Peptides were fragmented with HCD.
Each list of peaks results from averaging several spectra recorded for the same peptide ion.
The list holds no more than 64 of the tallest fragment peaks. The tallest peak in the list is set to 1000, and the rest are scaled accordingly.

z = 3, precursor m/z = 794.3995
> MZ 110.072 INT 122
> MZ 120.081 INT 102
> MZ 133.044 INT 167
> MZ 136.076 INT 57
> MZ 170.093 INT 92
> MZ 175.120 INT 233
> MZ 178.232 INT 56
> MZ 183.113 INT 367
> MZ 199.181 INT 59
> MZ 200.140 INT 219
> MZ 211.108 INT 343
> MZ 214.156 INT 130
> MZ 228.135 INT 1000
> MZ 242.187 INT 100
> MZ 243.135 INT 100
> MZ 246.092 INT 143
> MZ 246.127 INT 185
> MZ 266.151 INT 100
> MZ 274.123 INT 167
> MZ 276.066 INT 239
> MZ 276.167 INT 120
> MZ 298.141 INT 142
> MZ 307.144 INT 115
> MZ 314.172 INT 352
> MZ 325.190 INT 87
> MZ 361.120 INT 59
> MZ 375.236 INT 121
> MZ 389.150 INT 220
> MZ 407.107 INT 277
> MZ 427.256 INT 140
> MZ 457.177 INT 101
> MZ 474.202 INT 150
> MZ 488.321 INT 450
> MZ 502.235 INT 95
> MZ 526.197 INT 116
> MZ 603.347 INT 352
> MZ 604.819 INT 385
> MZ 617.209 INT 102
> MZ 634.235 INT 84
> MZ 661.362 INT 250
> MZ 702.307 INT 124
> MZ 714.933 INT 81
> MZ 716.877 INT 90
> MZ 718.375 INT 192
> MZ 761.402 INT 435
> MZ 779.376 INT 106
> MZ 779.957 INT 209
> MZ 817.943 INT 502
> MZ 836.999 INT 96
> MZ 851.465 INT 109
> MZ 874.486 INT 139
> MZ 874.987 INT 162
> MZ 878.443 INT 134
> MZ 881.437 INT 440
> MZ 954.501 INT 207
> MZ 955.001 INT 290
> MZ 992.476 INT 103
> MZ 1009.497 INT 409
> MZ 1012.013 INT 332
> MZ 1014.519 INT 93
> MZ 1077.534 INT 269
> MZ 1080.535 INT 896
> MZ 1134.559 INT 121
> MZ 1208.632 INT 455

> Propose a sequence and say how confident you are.
LNMDC[Carbamidomethyl]IIAEIKAQYDDIVTR (confident, 99%)

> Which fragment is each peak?
133.044 imm. C(cam); 136.076 imm. Y; 175.120 y(1); 200.140 a(2); 211.108 b(2)-17; 228.135 b(2); 242.187 IK internal; 243.135 EI internal; 246.092 NM internal; 246.127 C[Carbamidomethyl]I-28 internal; 274.123 C[Carbamidomethyl]I internal; 276.066 DC[Carbamidomethyl] internal; 276.167 y(2); 314.172 IAE internal; 361.120 NMD internal; 375.236 y(3); 389.150 DC[Carbamidomethyl]I internal; 407.107 MDC[Carbamidomethyl] internal; 427.256 IIAE internal; 457.177 b(4)-17; 474.202 b(4); 488.321 y(4); 502.235 DC[Carbamidomethyl]II internal; 603.347 y(5); 604.819 y(10)^2+; 617.209 b(5)-17; 634.235 b(5); 661.362 y(11)^2+; 716.877 y(12)-18^2+; 718.375 y(6); 761.402 y(13)^2+; 817.943 y(14)^2+; 874.486 y(15)^2+; 874.987 y(15)^2+ iso1; 881.437 y(7); 954.501 y(16)^2+; 955.001 y(16)^2+ iso1; 992.476 y(8)-17; 1009.497 y(8); 1012.013 y(17)^2+; 1077.534 y(18)^2+; 1080.535 y(9); 1134.559 y(19)^2+; 1208.632 y(10)

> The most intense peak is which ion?
For m/z 228.135, the assignment is b(2): the first 2 residues (LN), charge 1+.

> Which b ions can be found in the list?
b2, b4 and b5.

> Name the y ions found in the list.
y1, y2, y3, y4, y5, y6, y7, y8, y9, y10, y11, y13, y14, y15, y16, y17, y18 and y19.

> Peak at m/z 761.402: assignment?
m/z 761.402 is y(13)^2+: the last 13 residues (AEIKAQYDDIVTR), charge 2+.